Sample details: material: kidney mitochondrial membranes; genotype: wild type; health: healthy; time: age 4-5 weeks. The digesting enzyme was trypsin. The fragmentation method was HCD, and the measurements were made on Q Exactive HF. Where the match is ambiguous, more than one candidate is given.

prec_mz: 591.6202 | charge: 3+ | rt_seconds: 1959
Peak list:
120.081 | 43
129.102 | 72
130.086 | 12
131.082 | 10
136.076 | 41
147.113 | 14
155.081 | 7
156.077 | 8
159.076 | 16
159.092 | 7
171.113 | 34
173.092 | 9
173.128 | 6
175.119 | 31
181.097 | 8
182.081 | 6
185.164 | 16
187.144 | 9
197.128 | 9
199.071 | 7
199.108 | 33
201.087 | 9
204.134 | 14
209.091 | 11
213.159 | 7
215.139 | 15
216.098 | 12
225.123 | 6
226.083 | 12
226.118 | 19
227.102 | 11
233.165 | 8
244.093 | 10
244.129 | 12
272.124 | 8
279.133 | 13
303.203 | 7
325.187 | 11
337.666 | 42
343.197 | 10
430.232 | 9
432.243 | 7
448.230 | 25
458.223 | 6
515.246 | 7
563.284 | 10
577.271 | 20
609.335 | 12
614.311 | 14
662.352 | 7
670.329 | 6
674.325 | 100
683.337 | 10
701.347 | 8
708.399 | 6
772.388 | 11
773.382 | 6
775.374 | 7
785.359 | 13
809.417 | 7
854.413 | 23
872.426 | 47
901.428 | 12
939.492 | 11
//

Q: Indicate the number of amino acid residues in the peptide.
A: The peptide is 16 residues long.

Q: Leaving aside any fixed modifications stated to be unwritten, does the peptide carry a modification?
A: Nope.

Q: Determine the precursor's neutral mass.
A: 1771.839 Da [(m/z − 1.00728) × 3].

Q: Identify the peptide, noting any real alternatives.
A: DKVDGVSAEPTPESWR (very high)

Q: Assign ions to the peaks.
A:
  131.082 int. SA-CO
  159.076 int. SA
  159.092 imm. W
  171.113 int. PT-CO
  173.092 int. AE-CO
  175.119 y1
  181.097 int. PT-H2O
  199.108 int. PT
  201.087 int. AE
  226.118 b2-H2O
  227.102 b2-NH3
  244.129 b2
  272.124 int. VDG
  325.187 b3-H2O
  337.666 y5²⁺
  343.197 b3
  430.232 a4
  448.230 y3
  458.223 b4
  515.246 b5
  577.271 y4
  614.311 b6
  674.325 y5
  683.337 b7-H2O
  701.347 b7
  772.388 b8
  775.374 y6
  854.413 y7-H2O
  872.426 y7
  901.428 b9